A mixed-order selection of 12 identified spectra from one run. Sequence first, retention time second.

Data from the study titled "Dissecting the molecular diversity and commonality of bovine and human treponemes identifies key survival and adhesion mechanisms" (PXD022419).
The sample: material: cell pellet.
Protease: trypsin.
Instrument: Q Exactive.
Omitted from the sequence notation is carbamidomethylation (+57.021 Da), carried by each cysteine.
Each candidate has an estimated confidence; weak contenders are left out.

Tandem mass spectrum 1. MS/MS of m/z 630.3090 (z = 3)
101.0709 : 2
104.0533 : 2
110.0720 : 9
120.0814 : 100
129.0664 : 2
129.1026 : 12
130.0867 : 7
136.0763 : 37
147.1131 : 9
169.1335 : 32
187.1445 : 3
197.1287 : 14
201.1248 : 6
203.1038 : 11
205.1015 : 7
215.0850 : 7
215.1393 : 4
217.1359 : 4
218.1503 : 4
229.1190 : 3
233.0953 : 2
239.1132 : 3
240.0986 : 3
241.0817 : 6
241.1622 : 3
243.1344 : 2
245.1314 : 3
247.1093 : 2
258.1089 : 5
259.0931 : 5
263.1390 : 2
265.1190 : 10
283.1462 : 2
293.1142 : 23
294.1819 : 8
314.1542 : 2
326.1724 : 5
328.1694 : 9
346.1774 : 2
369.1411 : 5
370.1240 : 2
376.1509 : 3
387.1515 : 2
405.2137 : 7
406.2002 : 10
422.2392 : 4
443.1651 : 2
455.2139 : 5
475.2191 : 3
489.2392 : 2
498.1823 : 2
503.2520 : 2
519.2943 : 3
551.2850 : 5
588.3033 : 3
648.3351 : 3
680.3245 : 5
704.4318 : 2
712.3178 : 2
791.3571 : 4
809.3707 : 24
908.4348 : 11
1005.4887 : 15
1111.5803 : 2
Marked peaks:
- 147.1131: y1 +K
- 294.1819: y2 +F
- 422.2392: y3 +Q
- 551.2850: y4 +E
- 680.3245: y5 +E
- 809.3707: y6 +E
- 908.4348: y7 +V
- 1005.4887: y8 +P
- 503.2520: y8 2+
- 293.1142: b2 +YE
- 406.2002: b3 +L
- 129.1026: y1-H2O
- 130.0867: y1-NH3
- 405.2137: y3-NH3
- 791.3571: y6-H2O
- 265.1190: a2
- 169.1335: int(PV-CO)
- 197.1287: int(PV)
- 201.1248: int(TV)
- 205.1015: int(MT-CO)
- 215.0850: int(MT-H2O)
- 215.1393: int(EL-CO)
- 217.1359: int(LM-CO)
- 229.1190: int(VE)
- 233.0953: int(MT)
- 240.0986: int(EQ-H2O)
- 241.0817: int(EE-H2O)
- 243.1344: int(EL)
- 245.1314: int(LM)
- 258.1089: int(EQ)
- 259.0931: int(EE)
- 326.1724: int(PVE)
- 328.1694: int(LMT-H2O)
- 346.1774: int(LMT)
- 369.1411: int(EEQ-H2O)
- 387.1515: int(EEQ)
- 455.2139: int(PVEE)
- 712.3178: int(PVEEEQ)
- 101.0709: Imm-Q
- 104.0533: Imm-M
- 120.0814: Imm-F
- 136.0763: Imm-Y
Top hit: YELMTVFPVEEEQFK
Est. probability: 0.99
RT (min): 69.3

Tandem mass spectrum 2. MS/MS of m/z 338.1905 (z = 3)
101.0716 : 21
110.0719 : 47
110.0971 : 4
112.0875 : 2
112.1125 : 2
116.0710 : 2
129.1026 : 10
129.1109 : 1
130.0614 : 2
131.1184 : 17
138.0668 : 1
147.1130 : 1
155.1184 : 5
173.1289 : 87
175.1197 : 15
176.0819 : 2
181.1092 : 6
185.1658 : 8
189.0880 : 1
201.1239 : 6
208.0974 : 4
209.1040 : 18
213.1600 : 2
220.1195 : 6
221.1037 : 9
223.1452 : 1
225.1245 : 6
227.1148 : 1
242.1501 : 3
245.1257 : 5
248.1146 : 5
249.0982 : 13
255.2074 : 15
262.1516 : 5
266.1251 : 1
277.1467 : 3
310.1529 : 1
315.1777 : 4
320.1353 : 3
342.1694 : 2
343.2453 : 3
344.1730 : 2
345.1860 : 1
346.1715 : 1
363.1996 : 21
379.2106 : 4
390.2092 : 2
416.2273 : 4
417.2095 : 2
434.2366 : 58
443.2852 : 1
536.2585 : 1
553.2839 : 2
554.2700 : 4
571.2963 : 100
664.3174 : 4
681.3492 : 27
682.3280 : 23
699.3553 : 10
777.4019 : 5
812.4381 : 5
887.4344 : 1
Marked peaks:
- 175.1197: y1 +R
- 262.1516: y2 +S
- 363.1996: y3 +T
- 434.2366: y4 +A
- 571.2963: y5 +H
- 699.3553: y6 +Q
- 812.4381: y7 +L
- 201.1239: b2 +TV
- 245.1257: y2-NH3
- 345.1860: y3-H2O
- 346.1715: y3-NH3
- 416.2273: y4-H2O
- 417.2095: y4-NH3
- 553.2839: y5-H2O
- 554.2700: y5-NH3
- 277.1467: y5-H2O 2+
- 681.3492: y6-H2O
- 682.3280: y6-NH3
- 173.1289: a2
- 181.1092: int(HA-CO)
- 185.1658: int(VL-CO)
- 189.0880: int(TS)
- 209.1040: int(HA)
- 213.1600: int(VL)
- 242.1501: int(LQ)
- 266.1251: int(QH)
- 310.1529: int(HAT)
- 379.2106: int(LQH)
- 101.0716: Imm-Q
- 110.0719: Imm-H
- 112.0875: Imm-R-NH3
Top hit: TVLQHATSR
Est. probability: 0.99
RT (min): 17.7

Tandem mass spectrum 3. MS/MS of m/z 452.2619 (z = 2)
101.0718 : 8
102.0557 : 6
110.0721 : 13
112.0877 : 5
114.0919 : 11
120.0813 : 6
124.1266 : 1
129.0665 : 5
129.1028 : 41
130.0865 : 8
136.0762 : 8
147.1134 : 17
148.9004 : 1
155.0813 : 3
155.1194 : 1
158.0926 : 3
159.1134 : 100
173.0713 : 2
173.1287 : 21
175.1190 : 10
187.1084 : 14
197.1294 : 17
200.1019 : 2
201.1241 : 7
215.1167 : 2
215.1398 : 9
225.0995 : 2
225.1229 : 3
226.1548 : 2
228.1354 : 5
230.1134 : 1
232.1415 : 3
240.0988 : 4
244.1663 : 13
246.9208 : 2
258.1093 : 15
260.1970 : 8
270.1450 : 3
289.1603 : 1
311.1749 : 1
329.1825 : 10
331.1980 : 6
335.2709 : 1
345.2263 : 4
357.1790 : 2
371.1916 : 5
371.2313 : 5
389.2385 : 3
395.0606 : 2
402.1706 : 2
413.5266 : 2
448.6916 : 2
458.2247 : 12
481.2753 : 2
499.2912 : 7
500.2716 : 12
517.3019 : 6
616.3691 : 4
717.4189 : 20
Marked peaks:
- 147.1134: y1 +K
- 260.1970: y2 +L
- 389.2385: y3 +E
- 517.3019: y4 +Q
- 616.3691: y5 +V
- 717.4189: y6 +T
- 187.1084: b2 +SV
- 129.1028: y1-H2O
- 130.0865: y1-NH3
- 371.2313: y3-H2O
- 499.2912: y4-H2O
- 500.2716: y4-NH3
- 270.1450: b3-H2O
- 159.1134: a2
- 173.1287: int(VT-CO)
- 201.1241: int(VT)
- 228.1354: int(VQ)
- 230.1134: int(QE-CO)
- 240.0988: int(QE-H2O)
- 258.1093: int(QE)
- 311.1749: int(TVQ-H2O)
- 329.1825: int(TVQ)
- 357.1790: int(VQE)
- 371.1916: int(QEL)
- 458.2247: int(TVQE)
- 101.0718: Imm-Q
- 102.0557: Imm-E
Top hit: SVTVQELK
Est. probability: 0.99
RT (min): 29.0

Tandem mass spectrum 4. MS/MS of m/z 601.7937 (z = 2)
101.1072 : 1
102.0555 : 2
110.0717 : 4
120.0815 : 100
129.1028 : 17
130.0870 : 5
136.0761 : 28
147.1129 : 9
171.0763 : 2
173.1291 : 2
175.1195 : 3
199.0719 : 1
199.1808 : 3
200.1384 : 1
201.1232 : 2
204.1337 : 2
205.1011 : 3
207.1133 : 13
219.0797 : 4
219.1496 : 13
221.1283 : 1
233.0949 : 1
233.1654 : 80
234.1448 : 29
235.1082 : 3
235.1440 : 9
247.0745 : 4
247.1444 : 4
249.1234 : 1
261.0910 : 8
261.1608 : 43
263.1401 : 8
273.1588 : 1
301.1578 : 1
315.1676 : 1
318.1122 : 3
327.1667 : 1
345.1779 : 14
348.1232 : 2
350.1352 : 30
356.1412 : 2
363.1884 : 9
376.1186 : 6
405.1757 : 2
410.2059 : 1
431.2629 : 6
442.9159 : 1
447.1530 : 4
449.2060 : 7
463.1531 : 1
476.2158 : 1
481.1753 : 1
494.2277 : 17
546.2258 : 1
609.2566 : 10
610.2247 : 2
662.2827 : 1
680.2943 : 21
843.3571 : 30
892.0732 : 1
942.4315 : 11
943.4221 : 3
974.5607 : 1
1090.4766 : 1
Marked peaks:
- 147.1129: y1 +K
- 234.1448: y2 +S
- 363.1884: y3 +E
- 494.2277: y4 +M
- 609.2566: y5 +D
- 680.2943: y6 +A
- 843.3571: y7 +Y
- 942.4315: y8 +V
- 261.1608: b2 +IF
- 129.1028: y1-H2O
- 130.0870: y1-NH3
- 345.1779: y3-H2O
- 476.2158: y4-H2O
- 662.2827: y6-H2O
- 233.1654: a2
- 207.1133: int(YA-CO)
- 219.0797: int(DM-CO)
- 219.1496: int(FV-CO)
- 233.0949: int(ME-CO)
- 235.1082: int(YA)
- 235.1440: int(VY-CO)
- 247.0745: int(DM)
- 247.1444: int(FV)
- 261.0910: int(ME)
- 263.1401: int(VY)
- 318.1122: int(ADM)
- 348.1232: int(MES)
- 350.1352: int(YAD)
- 376.1186: int(DME)
- 410.2059: int(FVY)
- 447.1530: int(ADME)
- 449.2060: int(VYAD)
- 463.1531: int(DMES)
- 481.1753: int(YADM)
- 101.1072: Imm-K
- 102.0555: Imm-E
- 120.0815: Imm-F
- 136.0761: Imm-Y
Top hit: IFVYADMESK
Est. probability: 0.99
RT (min): 47.3

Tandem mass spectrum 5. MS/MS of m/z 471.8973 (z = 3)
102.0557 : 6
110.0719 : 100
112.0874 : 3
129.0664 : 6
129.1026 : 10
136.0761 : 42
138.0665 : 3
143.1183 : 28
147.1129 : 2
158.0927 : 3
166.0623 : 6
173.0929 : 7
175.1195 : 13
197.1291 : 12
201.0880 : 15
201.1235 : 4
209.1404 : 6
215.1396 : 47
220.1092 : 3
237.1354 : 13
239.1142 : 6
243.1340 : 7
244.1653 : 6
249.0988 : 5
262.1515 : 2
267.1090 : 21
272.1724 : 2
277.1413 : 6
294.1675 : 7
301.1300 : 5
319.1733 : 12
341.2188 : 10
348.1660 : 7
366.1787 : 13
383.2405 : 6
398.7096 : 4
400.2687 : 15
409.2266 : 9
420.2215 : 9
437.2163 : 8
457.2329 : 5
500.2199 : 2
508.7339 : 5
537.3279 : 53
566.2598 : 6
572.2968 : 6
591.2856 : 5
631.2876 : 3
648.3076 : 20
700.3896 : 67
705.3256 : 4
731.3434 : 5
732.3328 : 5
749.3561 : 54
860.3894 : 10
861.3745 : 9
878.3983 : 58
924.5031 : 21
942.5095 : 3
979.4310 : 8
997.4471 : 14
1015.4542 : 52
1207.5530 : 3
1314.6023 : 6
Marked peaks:
- 175.1195: y1 +R
- 262.1515: y2 +S
- 319.1733: y3 +G
- 420.2215: y4 +T
- 591.2856: y6 +GN
- 648.3076: y7 +G
- 749.3561: y8 +T
- 878.3983: y9 +E
- 1015.4542: y10 +H
- 1314.6023: y13 +AEV
- 158.0927: y1-NH3
- 731.3434: y8-H2O
- 732.3328: y8-NH3
- 366.1787: y8-H2O 2+
- 860.3894: y9-H2O
- 861.3745: y9-NH3
- 997.4471: y10-H2O
- 143.1183: a2
- 173.0929: int(AE-CO)
- 201.0880: int(AE)
- 209.1404: int(VH-CO)
- 237.1354: int(VH)
- 239.1142: int(HE-CO)
- 249.0988: int(HE-H2O)
- 267.1090: int(HE)
- 437.2163: int(AEVH)
- 102.0557: Imm-E
- 110.0719: Imm-H
- 112.0874: Imm-R-NH3
Top hit: VAEVHETGGNTGSR
Est. probability: 0.99
RT (min): 15.1

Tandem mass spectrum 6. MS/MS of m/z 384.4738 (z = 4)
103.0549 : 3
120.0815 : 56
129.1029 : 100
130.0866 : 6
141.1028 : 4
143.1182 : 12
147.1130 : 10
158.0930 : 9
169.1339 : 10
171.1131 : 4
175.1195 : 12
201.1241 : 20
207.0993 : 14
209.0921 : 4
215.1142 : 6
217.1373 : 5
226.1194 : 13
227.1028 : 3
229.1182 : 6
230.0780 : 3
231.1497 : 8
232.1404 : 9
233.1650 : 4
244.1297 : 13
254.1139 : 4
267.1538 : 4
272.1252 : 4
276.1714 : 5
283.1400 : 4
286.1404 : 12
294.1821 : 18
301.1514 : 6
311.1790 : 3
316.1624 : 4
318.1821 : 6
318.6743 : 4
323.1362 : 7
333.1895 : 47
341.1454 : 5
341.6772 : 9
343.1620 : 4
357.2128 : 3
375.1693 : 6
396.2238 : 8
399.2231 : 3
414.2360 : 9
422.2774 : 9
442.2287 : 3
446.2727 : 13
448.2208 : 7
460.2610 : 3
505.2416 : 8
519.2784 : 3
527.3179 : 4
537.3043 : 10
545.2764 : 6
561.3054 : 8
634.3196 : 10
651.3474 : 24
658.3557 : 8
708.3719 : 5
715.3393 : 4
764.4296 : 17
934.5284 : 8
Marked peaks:
- 147.1130: y1 +K
- 294.1821: y2 +F
- 422.2774: y3 +K
- 537.3043: y4 +D
- 651.3474: y5 +N
- 764.4296: y6 +L
- 934.5284: y8 +GL
- 658.3557: b6
- 129.1029: y1-H2O
- 130.0866: y1-NH3
- 276.1714: y2-H2O
- 634.3196: y5-NH3
- 217.1373: a2
- 286.1404: int(DLG)
- 343.1620: int(LND)
- 357.2128: int(KDL)
- 375.1693: int(MKD)
- 399.2231: int(DLGL)
- 505.2416: int(NDKF)
- 120.0815: Imm-F
Top hit: IMKDLGLLNDKFK
Est. probability: 0.99
Looks chimeric with: GDKIFFITGR [z=3] - y1 175.1195, y2 232.1404, b3 301.1514, y3 333.1895, b4 414.2360, y4 446.2727, b5 561.3054, b6 708.3719
RT (min): 47.0

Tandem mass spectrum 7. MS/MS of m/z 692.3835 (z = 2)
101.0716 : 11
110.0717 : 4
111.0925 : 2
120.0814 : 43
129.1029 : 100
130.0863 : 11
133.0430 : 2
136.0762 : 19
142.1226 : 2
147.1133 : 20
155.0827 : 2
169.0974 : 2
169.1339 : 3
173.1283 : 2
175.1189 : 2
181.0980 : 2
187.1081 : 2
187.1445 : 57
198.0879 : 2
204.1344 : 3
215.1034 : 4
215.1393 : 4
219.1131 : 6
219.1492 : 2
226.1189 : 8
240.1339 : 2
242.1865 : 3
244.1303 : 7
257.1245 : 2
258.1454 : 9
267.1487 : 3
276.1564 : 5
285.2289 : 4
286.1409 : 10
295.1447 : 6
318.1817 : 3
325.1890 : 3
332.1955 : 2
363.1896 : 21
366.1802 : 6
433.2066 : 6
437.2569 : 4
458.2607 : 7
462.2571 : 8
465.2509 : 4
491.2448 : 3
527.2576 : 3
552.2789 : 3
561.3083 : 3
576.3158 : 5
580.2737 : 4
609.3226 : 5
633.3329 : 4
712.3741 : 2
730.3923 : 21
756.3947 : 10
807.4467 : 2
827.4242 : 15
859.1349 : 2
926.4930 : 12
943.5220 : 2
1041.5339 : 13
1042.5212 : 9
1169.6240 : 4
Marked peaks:
- 147.1133: y1 +K
- 276.1564: y2 +E
- 363.1896: y3 +S
- 462.2571: y4 +V
- 609.3226: y5 +F
- 756.3947: y6 +F
- 827.4242: y7 +A
- 926.4930: y8 +V
- 1041.5339: y9 +D
- 1169.6240: y10 +K
- 215.1393: b2 +TL
- 458.2607: b4 +KD
- 129.1029: y1-H2O
- 130.0863: y1-NH3
- 258.1454: y2-H2O
- 576.3158: y10-H2O 2+
- 187.1445: a2
- 169.0974: int(VS-H2O)
- 187.1081: int(VS)
- 215.1034: int(DV)
- 219.1131: int(AF)
- 242.1865: int(LK)
- 244.1303: int(KD)
- 267.1487: int(FF-CO)
- 286.1409: int(DVA)
- 295.1447: int(FF)
- 318.1817: int(VAF)
- 366.1802: int(AFF)
- 433.2066: int(DVAF)
- 465.2509: int(VAFF)
- 120.0814: Imm-F
Top hit: TLKDVAFFVSEK
Est. probability: 0.99
RT (min): 51.2

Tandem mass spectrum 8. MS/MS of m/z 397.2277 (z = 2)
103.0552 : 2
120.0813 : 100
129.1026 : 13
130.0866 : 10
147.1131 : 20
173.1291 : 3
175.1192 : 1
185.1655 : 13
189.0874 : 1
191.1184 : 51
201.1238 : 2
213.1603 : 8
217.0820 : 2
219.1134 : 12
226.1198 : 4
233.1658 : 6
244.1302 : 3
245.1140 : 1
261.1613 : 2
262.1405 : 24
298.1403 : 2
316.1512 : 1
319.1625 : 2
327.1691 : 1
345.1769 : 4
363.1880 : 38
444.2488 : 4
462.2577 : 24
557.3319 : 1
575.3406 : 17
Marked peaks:
- 147.1131: y1 +K
- 262.1405: y2 +D
- 363.1880: y3 +T
- 462.2577: y4 +V
- 575.3406: y5 +I
- 219.1134: b2 +AF
- 129.1026: y1-H2O
- 130.0866: y1-NH3
- 244.1302: y2-H2O
- 245.1140: y2-NH3
- 345.1769: y3-H2O
- 444.2488: y4-H2O
- 557.3319: y5-H2O
- 191.1184: a2
- 173.1291: int(VT-CO)
- 185.1655: int(IV-CO)
- 189.0874: int(TD-CO)
- 201.1238: int(VT)
- 213.1603: int(IV)
- 217.0820: int(TD)
- 233.1658: int(FI-CO)
- 261.1613: int(FI)
- 298.1403: int(VTD-H2O)
- 316.1512: int(VTD)
- 120.0813: Imm-F
Top hit: AFIVTDK
Est. probability: 0.99
RT (min): 33.0

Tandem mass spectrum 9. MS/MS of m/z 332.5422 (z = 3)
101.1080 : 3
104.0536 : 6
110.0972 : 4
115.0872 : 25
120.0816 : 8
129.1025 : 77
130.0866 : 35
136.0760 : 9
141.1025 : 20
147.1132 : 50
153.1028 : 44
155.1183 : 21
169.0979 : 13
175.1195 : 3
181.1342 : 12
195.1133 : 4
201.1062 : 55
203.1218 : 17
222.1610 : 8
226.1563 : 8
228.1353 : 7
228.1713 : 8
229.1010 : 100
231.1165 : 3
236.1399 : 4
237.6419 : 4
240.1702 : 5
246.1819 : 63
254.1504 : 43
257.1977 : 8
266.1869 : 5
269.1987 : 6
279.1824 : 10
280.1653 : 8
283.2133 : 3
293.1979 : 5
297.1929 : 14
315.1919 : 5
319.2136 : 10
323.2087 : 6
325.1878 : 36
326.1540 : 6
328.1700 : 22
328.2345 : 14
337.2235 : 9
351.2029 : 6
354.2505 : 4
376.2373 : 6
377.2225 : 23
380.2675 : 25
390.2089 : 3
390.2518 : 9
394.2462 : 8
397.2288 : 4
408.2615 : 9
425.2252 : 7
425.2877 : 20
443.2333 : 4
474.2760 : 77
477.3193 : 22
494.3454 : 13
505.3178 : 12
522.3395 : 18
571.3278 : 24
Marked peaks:
- 147.1132: y1 +K
- 246.1819: y2 +V
- 377.2225: y3 +M
- 474.2760: y4 +P
- 237.6419: y4 2+
- 571.3278: y5 +P
- 257.1977: b2 +KK
- 129.1025: b2 2+
- 354.2505: b3 +P
- 425.2877: b4 +A
- 522.3395: b5 +P
- 130.0866: y1-NH3
- 228.1713: y2-H2O
- 240.1702: b2-NH3
- 337.2235: b3-NH3
- 408.2615: b4-NH3
- 505.3178: b5-NH3
- 101.1080: a1
- 494.3454: a5
- 297.1929: int(KPA)
- 326.1540: int(PPM)
- 328.1700: int(PMV)
- 394.2462: int(KPAP)
- 425.2252: int(PPMV)
- 104.0536: Imm-M
Top hit: KKPAPPMVK
Est. probability: 0.99
RT (min): 16.6

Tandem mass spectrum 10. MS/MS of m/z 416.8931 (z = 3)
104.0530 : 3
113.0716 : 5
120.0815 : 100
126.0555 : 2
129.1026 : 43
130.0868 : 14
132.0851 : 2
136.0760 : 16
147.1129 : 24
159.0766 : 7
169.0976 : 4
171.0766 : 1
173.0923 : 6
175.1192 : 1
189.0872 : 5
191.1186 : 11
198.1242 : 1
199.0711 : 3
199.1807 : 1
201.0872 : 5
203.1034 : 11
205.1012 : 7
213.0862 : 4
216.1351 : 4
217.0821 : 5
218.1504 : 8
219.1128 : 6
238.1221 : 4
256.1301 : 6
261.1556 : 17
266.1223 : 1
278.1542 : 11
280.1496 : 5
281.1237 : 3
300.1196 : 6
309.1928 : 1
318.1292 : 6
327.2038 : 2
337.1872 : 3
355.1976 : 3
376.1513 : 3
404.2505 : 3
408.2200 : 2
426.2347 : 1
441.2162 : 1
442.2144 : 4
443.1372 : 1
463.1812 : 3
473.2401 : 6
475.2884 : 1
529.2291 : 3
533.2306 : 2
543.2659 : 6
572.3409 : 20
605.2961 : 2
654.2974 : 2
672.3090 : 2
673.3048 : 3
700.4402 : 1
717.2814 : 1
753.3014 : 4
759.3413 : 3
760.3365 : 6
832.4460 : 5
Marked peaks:
- 147.1129: y1 +K
- 218.1504: y2 +A
- 404.2505: y4 +SV
- 475.2884: y5 +A
- 572.3409: y6 +P
- 700.4402: y7 +K
- 219.1128: b2 +FA
- 129.1026: y1-H2O
- 130.0868: y1-NH3
- 543.2659: b11-NH3 2+
- 191.1186: a2
- 159.0766: int(AS)
- 169.0976: int(PA)
- 173.0923: int(AE-CO)
- 198.1242: int(SK-H2O)
- 201.0872: int(AE)
- 216.1351: int(SK)
- 256.1301: int(PAS)
- 355.1976: int(PASV)
- 426.2347: int(PASVA)
- 120.0815: Imm-F
Top hit: FAENSKPASVAK
Est. probability: 0.99
RT (min): 19.1

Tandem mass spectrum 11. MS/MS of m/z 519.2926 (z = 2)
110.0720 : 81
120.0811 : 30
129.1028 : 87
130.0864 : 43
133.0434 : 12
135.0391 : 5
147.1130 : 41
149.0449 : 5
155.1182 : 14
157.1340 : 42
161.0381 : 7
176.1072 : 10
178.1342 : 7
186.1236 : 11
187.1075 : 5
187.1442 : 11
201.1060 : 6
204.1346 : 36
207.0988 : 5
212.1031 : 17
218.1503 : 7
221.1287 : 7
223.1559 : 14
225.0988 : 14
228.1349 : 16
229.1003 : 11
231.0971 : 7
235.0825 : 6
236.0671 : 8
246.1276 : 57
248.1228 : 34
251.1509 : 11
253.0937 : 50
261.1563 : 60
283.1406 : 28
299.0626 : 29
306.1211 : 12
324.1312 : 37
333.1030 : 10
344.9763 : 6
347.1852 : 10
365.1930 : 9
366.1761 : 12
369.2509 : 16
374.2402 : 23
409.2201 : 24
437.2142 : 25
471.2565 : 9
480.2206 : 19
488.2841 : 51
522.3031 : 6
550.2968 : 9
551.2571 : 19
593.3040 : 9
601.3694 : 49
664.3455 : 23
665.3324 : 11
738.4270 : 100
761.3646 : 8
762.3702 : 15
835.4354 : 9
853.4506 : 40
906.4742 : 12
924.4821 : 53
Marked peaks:
- 147.1130: y1 +K
- 204.1346: y2 +G
- 261.1563: y3 +G
- 374.2402: y4 +L
- 488.2841: y5 +N
- 601.3694: y6 +L
- 738.4270: y7 +H
- 853.4506: y8 +D
- 924.4821: y9 +A
- 437.2142: b4
- 550.2968: b5 +L
- 664.3455: b6 +N
- 129.1028: y1-H2O
- 130.0864: y1-NH3
- 186.1236: y2-H2O
- 187.1075: y2-NH3
- 471.2565: y5-NH3
- 835.4354: y8-H2O
- 906.4742: y9-H2O
- 157.1340: a2
- 409.2201: a4
- 522.3031: a5
- 223.1559: int(HL-CO)
- 225.0988: int(DH-CO)
- 228.1349: int(LN)
- 251.1509: int(HL)
- 253.0937: int(DH)
- 324.1312: int(ADH)
- 365.1930: int(HLN)
- 366.1761: int(DHL)
- 480.2206: int(DHLN)
- 110.0720: Imm-H
Top hit: IADHLNLGGK
Est. probability: 0.99
RT (min): 29.5

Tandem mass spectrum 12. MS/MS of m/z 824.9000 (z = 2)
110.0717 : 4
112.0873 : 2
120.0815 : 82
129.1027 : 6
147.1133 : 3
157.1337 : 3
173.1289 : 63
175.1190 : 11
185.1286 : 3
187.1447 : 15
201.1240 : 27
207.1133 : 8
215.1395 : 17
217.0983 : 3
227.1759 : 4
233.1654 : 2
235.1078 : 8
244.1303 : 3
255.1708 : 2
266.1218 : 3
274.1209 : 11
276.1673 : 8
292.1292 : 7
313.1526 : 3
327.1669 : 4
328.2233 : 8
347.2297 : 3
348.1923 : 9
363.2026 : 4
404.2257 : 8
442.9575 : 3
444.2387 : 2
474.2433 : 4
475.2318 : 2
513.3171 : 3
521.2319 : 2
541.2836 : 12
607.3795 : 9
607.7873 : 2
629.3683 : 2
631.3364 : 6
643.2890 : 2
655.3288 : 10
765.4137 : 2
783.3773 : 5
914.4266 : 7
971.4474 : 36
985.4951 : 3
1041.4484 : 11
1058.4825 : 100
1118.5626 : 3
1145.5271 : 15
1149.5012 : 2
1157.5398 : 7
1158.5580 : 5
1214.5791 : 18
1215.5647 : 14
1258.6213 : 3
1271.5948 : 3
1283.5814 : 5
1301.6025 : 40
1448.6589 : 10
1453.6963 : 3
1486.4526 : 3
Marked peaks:
- 175.1190: y1 +R
- 276.1673: y2 +T
- 404.2257: y3 +Q
- 541.2836: y4 +H
- 655.3288: y5 +N
- 783.3773: y6 +Q
- 914.4266: y7 +M
- 971.4474: y8 +G
- 1058.4825: y9 +S
- 1157.5398: y10 +V
- 1214.5791: y11 +G
- 607.7873: y11 2+
- 1301.6025: y12 +S
- 1448.6589: y13 +F
- 201.1240: b2 +SL
- 348.1923: b3 +F
- 1041.4484: y9-NH3
- 521.2319: y9-NH3 2+
- 1283.5814: y12-H2O
- 173.1289: a2
- 207.1133: int(FS-CO)
- 217.0983: int(FS-H2O)
- 235.1078: int(FS)
- 244.1303: int(SGV)
- 274.1209: int(FSG-H2O)
- 292.1292: int(FSG)
- 110.0717: Imm-H
- 112.0873: Imm-R-NH3
- 120.0815: Imm-F
Top hit: SLFSGVSGMQNHQTR
Est. probability: 0.99
RT (min): 39.3